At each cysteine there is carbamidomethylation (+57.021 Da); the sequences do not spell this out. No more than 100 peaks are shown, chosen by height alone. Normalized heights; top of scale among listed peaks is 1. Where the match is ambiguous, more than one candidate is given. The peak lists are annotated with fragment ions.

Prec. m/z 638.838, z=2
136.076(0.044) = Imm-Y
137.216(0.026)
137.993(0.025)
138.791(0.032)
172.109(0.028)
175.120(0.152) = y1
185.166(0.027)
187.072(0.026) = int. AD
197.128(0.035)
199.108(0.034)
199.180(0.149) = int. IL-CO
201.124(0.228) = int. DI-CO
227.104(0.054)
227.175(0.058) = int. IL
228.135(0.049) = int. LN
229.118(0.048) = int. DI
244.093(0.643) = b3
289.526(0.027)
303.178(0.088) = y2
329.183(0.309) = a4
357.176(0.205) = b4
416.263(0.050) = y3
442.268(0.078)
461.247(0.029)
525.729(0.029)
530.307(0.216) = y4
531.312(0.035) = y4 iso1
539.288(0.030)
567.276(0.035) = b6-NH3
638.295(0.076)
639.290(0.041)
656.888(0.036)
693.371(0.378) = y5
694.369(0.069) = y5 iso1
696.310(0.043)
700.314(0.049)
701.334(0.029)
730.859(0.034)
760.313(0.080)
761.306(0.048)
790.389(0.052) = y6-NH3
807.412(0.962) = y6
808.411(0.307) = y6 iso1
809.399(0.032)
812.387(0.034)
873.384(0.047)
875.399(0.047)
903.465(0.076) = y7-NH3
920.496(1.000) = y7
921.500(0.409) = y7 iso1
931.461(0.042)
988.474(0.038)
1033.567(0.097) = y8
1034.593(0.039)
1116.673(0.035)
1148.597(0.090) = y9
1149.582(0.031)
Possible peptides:
1. GADILNYNLQR: very strong
PTMs: none
Molecular formula: C55H89N17O18
Cleavages seen: 9 of 10
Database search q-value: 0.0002
From protein: RNA helicase (RvY_01609-1, A0A1D1UKD7)
Position in protein: 608-618

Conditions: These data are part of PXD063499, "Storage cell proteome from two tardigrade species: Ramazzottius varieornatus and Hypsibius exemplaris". Organisms in this study: Ramazzottius varieornatus and Hypsibius exemplaris. Conditions of this sample: material: storage cells; treatment: starved 48 h. Digestion was done with trypsin. Instrument and fragmentation method: Orbitrap Exploris 480, HCD.